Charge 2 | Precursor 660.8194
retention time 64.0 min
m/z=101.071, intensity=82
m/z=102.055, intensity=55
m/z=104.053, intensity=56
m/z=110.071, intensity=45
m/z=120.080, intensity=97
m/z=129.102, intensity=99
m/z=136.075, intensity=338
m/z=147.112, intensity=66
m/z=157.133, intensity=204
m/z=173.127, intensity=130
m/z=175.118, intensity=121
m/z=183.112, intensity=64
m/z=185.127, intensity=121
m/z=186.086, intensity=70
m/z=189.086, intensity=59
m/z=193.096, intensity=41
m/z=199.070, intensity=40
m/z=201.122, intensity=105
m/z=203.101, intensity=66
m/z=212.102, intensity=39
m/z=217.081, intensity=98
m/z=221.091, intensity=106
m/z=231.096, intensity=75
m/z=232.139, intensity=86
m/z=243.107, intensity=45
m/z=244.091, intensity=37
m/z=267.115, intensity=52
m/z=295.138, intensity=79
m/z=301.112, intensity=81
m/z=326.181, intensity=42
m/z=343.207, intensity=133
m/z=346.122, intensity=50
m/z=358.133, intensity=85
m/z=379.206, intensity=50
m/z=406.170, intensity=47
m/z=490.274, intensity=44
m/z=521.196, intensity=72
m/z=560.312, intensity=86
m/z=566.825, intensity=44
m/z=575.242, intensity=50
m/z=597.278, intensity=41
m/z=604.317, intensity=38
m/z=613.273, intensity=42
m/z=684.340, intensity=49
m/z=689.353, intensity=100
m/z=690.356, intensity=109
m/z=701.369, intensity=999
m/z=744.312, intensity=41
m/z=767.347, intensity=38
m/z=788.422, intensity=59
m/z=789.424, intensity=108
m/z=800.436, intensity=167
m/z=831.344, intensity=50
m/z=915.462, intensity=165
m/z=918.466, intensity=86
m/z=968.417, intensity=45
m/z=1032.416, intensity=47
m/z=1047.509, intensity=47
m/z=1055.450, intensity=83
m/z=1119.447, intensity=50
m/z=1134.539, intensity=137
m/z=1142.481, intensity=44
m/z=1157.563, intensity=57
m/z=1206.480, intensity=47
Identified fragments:
y1 +R: 175.118
y3 +PA: 343.207
y4 +F: 490.274
y5 +N: 604.317
y6 +P: 701.369
y7 +V: 800.436
y8 +D: 915.462
y11 +GGQ: 1157.563
b2 +YG: 221.091
b4 +GQ: 406.170
b5 +D: 521.196
y3-NH3: 326.181
y6-NH3: 684.340
a2: 193.096
int(GQ): 186.086
int(PN): 212.102
int(GGQ): 243.107
int(QD): 244.091
int(GQD): 301.112
int(GGQD): 358.133
imm. Q: 101.071
imm. F: 120.080
imm. Y: 136.075
Rank 1: YGGQDVPNFPAR (99%)
Modifications: none; Mass error: -1.2 ppm; Matched intensity: 50%; Cleavages seen: 9 of 11; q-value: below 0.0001; Neutral mass: 1319.624 Da; Residues the ladder does not order: G3-Q4, P10-A11

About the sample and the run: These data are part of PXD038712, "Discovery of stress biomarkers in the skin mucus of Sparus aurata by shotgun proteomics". The sample was obtained from Sparus aurata. Proteins were proteolysed with trypsin. The mass spectrometer was Q Exactive.